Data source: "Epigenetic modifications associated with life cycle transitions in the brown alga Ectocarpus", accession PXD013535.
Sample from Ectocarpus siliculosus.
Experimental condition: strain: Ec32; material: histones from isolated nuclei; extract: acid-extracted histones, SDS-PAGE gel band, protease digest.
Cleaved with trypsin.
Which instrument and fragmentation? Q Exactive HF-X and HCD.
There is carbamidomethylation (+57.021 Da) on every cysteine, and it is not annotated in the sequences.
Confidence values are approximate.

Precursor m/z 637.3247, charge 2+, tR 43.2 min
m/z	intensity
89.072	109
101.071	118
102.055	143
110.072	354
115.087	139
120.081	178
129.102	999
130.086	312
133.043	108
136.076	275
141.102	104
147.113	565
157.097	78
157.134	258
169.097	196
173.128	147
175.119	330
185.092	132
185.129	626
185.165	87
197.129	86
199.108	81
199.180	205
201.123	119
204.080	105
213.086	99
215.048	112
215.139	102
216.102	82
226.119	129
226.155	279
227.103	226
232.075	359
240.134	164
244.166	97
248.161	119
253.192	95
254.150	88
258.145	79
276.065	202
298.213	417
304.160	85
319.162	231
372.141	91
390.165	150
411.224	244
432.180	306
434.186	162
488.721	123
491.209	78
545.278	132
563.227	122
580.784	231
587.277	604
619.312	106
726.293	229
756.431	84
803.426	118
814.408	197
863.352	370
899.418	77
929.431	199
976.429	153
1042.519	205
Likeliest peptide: IALIHYEN[Deamidated]GDK
Confidence: 0.99
Elemental formula: C57H88N14O19 | Backbone bonds with an ion: 9 of 10 | Measured neutral mass: 1272.635 Da | Order not shown by the fragments: G9-D10
Fragment assignments: 129.102 = y1-H2O, 185.129 = b2, 147.113 = y1, 298.213 = b3, 863.352 = y7, 110.072 = Imm-H, 130.086 = y1-NH3, 432.180 = y7^2, 136.076 = Imm-Y, 157.134 = a2, 319.162 = y3, 580.784 = y10^2, 726.293 = y6, 434.186 = y4, 976.429 = y8, 102.055 = Imm-E, 488.721 = y8^2, 563.227 = y5